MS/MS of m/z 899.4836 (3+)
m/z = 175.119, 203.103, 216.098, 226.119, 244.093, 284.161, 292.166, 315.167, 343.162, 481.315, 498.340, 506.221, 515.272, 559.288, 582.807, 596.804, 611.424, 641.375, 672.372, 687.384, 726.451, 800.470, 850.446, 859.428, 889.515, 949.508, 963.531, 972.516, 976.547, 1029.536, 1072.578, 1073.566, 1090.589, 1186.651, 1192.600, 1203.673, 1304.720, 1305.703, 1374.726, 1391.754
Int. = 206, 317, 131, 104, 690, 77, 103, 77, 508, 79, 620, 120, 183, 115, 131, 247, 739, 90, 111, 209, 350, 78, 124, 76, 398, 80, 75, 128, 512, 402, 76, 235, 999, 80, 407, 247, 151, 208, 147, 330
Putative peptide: (cam)-ADVYKPQLGYISTLNSYDLPILR
Confidence: 70%
Close rivals: nothing close
Precursor neutral mass: 2695.429 Da
Interpreted peaks: 175.12 [y1] | 498.34 [y4] | 611.42 [y5] | 726.45 [y6] | 889.52 [y7] | 976.55 [y8] | 1090.59 [y9] | 1203.67 [y10] | 1304.72 [y11] | 1391.75 [y12] | 244.09 [b2] | 343.16 [b3] | 506.22 [b4] | 859.43 [b7] | 972.52 [b8] | 1029.54 [b9] | 515.27 [b9++] | 1192.60 [b10] | 596.80 [b10++] | 481.32 [y4-NH3] | 1072.58 [y9-H2O] | 1073.57 [y9-NH3] | 1186.65 [y10-NH3] | 216.10 [a2] | 315.17 [a3] | 226.12 [int. PQ] | 292.17 [int. YK] | 559.29 [int. PQLGY] | 672.37 [int. PQLGYI]

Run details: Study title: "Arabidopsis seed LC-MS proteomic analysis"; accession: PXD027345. Derived from Arabidopsis thaliana. The study follows total protein levels in Arabidopsis seeds at five physiological stages of germination: dry seed and 6, 26, 48 and 72 hours after imbibition, each in three biological replicates. The proteome was compared with total and polysome-associated mRNA from the same extracts to test whether changes in polysome association precede changes in protein abundance. Recorded for this sample: strain: Columbia-0; material: germinating seeds; genotype: wild type; extract: total protein, chloroform/methanol precipitation, tryptic digest. Proteins were digested with trypsin. Fragment spectra were generated by HCD and measured on Q Exactive HF.